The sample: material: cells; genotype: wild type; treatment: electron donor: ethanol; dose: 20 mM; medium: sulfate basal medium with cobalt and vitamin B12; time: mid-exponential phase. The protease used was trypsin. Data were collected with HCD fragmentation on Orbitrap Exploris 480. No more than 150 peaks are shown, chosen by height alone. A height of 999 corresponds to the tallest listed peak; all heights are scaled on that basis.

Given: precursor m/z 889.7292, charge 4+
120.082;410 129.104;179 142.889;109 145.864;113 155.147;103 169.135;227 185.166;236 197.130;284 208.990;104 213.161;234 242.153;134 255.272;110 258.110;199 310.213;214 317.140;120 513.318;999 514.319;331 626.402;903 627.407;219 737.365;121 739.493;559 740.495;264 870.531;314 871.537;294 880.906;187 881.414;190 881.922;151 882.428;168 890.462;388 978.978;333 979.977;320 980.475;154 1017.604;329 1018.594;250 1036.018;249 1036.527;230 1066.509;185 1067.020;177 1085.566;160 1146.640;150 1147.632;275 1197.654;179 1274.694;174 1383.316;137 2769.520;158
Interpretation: VLPVPMMNIINGGAHAPNNLDIQEFMIIPLGAR, probability 90%
PTMs: none | Elemental formula: C159H259N43O43S3 | Calculated monoisotopic mass: 3554.8564 Da | Precursor error: +8.8 ppm | Backbone bonds with an ion: 9 of 32 | Source protein: Enolase (eno, A0A4P6HMR9) | Observed mass: 3554.888 Da | Residues whose order the peaks leave open: V1-L2, V4-I22, P29-R33
Peak identities: 120.082 imm F, 169.135 internal-PV-CO, 185.166 a2, 197.130 internal-PV, 213.161 b2, 242.153 internal-IQ, 258.110 internal-QE, 310.213 b3, 513.318 y5, 514.319 y5 13C, 626.402 y6, 627.407 y6 13C, 739.493 y7, 740.495 y7 13C, 870.531 y8, 871.537 y8 13C, 1017.604 y9, 1146.640 y10, 1274.694 y11